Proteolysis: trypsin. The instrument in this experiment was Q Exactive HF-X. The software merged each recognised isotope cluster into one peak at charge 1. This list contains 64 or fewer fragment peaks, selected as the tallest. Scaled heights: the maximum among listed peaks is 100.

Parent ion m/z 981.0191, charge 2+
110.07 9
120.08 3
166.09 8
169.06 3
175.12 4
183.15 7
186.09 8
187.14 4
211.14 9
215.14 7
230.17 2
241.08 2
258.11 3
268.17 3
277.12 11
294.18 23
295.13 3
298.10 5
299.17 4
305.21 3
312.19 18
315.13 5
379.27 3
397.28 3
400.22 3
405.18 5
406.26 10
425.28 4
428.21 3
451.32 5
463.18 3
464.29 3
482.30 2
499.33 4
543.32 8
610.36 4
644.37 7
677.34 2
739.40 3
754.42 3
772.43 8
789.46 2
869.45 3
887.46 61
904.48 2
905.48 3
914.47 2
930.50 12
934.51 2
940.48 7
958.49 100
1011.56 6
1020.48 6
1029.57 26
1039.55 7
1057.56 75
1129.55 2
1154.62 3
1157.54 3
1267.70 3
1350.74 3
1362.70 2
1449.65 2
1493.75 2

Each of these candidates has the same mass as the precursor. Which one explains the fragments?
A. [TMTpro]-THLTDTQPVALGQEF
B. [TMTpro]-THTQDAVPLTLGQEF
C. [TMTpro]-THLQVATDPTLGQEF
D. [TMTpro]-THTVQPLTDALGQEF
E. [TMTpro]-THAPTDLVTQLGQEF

Answer B: [TMTpro]-THTQDAVPLTLGQEF. Count of matched b and y ions: 4 for A, 12 for B, 5 for C, 5 for D and 4 for E.

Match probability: 99%
Peak annotations:
| m/z | ion |
|---|---|
| 110.07 | imm(H) |
| 120.08 | imm(F) |
| 166.09 | y1 |
| 183.15 | internal-PL-CO |
| 186.09 | internal-GQ |
| 187.14 | internal-LT-CO |
| 211.14 | internal-PL |
| 215.14 | internal-LT |
| 258.11 | internal-QE |
| 268.17 | internal-AVP |
| 277.12 | y2-H2O |
| 294.18 | internal-PLT-H2O |
| 295.13 | y2 |
| 299.17 | internal-LGQ |
| 305.21 | cleaved tag |
| 312.19 | internal-PLT |
| 315.13 | internal-QDA |
| 400.22 | internal-TLGQ |
| 405.18 | y3-H2O |
| 406.26 | b1 |
| 425.28 | internal-PLTL |
| 428.21 | internal-LGQE |
| 463.18 | y4-NH3 |
| 482.30 | internal-PLTLG |
| 543.32 | b2 |
| 610.36 | internal-PLTLGQ |
| 644.37 | b3 |
| 754.42 | b4-H2O |
| 772.43 | b4 |
| 869.45 | b5-H2O |
| 887.46 | b5 |
| 904.48 | y8 |
| 930.50 | a6 |
| 940.48 | b6-H2O |
| 958.49 | b6 |
| 1029.57 | a7 |
| 1039.55 | b7-H2O |
| 1057.56 | b7 |
| 1154.62 | b8 |
| 1267.70 | b9 |
| 1350.74 | b10-H2O |